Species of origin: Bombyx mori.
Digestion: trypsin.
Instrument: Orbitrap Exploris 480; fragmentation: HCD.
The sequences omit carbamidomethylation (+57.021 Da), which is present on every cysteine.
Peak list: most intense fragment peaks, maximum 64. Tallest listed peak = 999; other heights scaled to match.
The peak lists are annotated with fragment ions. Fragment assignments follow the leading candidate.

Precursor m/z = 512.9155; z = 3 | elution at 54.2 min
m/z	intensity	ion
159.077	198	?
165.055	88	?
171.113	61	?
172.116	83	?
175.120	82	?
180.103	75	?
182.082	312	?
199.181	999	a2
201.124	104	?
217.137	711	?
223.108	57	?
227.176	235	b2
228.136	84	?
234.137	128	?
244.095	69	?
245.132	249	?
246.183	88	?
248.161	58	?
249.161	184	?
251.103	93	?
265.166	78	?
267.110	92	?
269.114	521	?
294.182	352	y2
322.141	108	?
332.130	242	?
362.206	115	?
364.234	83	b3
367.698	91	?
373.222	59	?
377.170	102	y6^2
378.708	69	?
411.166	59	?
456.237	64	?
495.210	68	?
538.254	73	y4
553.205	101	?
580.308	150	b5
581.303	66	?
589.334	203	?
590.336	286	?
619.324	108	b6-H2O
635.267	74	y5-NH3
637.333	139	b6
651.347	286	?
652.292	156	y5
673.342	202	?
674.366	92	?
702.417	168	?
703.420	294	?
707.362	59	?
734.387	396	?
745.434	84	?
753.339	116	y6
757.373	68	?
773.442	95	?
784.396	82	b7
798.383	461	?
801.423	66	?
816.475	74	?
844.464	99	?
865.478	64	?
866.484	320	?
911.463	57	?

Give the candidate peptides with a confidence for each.
#1 IIHESGFTNEDFK (99%)

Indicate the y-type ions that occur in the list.
y2, y4, y5 and y6.

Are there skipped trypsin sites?
Zero missed sites.

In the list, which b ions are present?
b2, b3, b5, b6 and b7.

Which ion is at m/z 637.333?
The peak at m/z 637.333 is assigned to b6, which represents the first 6 residues (IIHESG), charge 1+.